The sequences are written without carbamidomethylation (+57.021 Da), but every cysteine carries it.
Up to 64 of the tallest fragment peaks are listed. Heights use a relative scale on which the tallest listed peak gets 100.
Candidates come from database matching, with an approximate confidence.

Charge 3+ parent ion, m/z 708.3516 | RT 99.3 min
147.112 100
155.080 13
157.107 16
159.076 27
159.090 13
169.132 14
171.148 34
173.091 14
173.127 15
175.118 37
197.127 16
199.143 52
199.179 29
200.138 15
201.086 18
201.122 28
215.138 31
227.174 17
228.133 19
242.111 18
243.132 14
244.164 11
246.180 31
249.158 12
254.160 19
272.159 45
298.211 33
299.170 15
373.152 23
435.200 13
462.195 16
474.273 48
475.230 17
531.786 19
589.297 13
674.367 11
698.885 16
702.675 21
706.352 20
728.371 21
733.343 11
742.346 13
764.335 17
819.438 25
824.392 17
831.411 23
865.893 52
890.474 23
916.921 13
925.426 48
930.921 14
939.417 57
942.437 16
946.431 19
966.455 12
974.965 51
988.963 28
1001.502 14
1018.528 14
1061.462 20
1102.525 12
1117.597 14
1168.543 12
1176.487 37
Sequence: RPWLYDDDDGRQVGGFVK
Assignment confidence: good
Modifications: none
Formula: C95H139N27O29
Theoretical neutral mass: 2122.0232 Da
Error: +4.6 ppm
Matched intensity: 39%
Bonds covered: 8 of 17
Taxon: Sparus aurata
Residues whose order the peaks leave open: R1-P2, W3-D6, G10-G15
What each peak is: y1 at 147.112, Imm-W at 159.090, y3 2+ at 197.127, y2 at 246.180, b2 at 254.160, y9 2+ at 474.273, y10 2+ at 531.786, y11 2+ at 589.297, parent-NH3 3+ at 702.675, b6 at 831.411, b15 2+ at 865.893, b16-NH3 2+ at 930.921, b16 2+ at 939.417, b7 at 946.431, y17-H2O 2+ at 974.965, b17 2+ at 988.963, b8 at 1061.462, b9 at 1176.487

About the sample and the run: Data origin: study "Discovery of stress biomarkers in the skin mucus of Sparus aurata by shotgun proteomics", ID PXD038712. The sample was prepared from Sparus aurata. The proteins underwent trypsin digestion. The peptides were measured on Q Exactive.